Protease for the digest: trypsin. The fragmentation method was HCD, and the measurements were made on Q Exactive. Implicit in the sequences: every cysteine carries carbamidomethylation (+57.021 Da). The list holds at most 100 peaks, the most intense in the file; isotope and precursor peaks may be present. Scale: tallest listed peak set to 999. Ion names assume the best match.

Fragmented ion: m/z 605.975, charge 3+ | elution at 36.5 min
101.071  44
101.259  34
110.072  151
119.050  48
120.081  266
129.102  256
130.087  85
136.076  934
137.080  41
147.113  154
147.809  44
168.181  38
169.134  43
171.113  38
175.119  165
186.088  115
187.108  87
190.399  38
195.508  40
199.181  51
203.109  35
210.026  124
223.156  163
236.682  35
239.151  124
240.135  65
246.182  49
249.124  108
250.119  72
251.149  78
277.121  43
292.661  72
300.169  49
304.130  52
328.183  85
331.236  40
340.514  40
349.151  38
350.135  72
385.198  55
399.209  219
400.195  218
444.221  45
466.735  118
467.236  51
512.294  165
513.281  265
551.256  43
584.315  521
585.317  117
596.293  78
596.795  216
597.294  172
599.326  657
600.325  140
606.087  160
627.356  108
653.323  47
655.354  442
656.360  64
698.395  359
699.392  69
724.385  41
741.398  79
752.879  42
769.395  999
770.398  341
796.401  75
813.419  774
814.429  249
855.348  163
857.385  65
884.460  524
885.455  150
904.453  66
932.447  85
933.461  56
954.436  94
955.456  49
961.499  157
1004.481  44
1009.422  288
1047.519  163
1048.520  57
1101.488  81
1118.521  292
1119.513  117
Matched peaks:
175.119 y(1)
399.209 y(3)
512.294 y(4)
599.326 y(5)
300.169 y(5)^2+
698.395 y(6)
813.419 y(7)
884.460 y(8)
1047.519 y(9)
400.195 b(4)
513.281 b(5)
584.315 b(6)
292.661 b(6)^2+
655.354 b(7)
328.183 b(7)^2+
769.395 b(8)
385.198 b(8)^2+
932.447 b(9)
466.735 b(9)^2+
1118.521 b(11)
752.879 b(15)^2+
796.401 y(7)-NH3
1101.488 b(11)-NH3
551.256 b(11)-NH3^2+
627.356 a(7)
741.398 a(8)
186.088 internal AN
187.108 internal VS
349.151 internal ANY
350.135 internal YAD
110.072 H immonium
136.076 Y immonium
137.080 Y immonium isotope
467.236 b(9)^2+ isotope
585.317 b(6) isotope
600.325 y(5) isotope
656.360 b(7) isotope
699.392 y(6) isotope
770.398 b(8) isotope
814.429 y(7) isotope
885.455 y(8) isotope
1048.520 y(9) isotope
Best hit: RAGDIAANYADVSLSHR
Confidence: 99%
Mods: none
Explained intensity: 70%
Cleavages seen: 13 of 16
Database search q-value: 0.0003
Precursor neutral mass: 1814.903 Da
Order not fixed by the main ion series: R1-D4